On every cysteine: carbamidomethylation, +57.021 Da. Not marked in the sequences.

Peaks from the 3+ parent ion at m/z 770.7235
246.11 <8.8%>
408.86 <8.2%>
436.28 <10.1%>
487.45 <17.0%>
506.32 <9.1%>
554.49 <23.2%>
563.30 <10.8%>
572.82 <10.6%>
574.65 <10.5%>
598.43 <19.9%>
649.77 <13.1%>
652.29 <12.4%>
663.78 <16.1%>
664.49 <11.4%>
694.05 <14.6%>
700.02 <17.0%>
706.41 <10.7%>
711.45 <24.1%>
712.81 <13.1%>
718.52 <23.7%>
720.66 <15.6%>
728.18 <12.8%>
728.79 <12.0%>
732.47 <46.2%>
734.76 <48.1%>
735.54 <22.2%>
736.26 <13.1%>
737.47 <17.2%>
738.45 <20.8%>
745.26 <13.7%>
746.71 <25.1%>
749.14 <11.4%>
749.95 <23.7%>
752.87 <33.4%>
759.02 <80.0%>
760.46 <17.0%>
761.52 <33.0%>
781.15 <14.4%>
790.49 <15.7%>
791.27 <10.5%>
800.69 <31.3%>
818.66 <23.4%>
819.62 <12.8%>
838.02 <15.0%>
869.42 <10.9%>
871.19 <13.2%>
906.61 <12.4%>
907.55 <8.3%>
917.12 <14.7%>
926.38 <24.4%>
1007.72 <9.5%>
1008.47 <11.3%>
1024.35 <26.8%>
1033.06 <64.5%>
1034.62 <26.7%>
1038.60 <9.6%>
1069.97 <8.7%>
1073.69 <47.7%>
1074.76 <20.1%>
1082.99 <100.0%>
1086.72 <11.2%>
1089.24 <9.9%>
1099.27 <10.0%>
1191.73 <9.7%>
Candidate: RSQILLCGGTGCTSSGSQTLVK
Match confidence: confident, 99%
Elemental formula: C93H164N30O34S2
Calculated monoisotopic mass: 2309.1468 Da
Mass error: +0.8 ppm
Explained intensity: 40%
Backbone bonds with an ion: 12 of 21
Taxon: Eubacterium limosum
Neutral mass: 2309.149 Da
Stretches of unproven order: R1-L5, G11-C12, S17-L20
Ions assigned:
- 246.11: y2
- 436.28: b7^2
- 598.43: b5
- 652.29: b12^2
- 663.78: y13^2
- 694.05: b13-H2O^2
- 711.45: b6
- 720.66: y15^2
- 732.47: y7
- 746.71: b14^2
- 800.69: y16^2
- 818.66: b16^2
- 906.61: y9
- 907.55: y9 M+1
- 917.12: b18-H2O^2
- 1007.72: y10
- 1033.06: b20^2
- 1073.69: b21-H2O^2
- 1082.99: b21^2
- 1086.72: b10

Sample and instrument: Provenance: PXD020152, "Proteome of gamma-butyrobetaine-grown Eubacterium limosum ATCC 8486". Species: Eubacterium limosum. Sample details: strain: ATCC 8486; genome: CP019962.1; material: cells; treatment: gamma-butyrobetaine as growth substrate; dose: 50 mM; medium: defined anaerobic low salt medium. Proteolytic enzyme: trypsin. Instrument of acquisition: Orbitrap Fusion. Fragment m/z values are accurate only to about 0.5.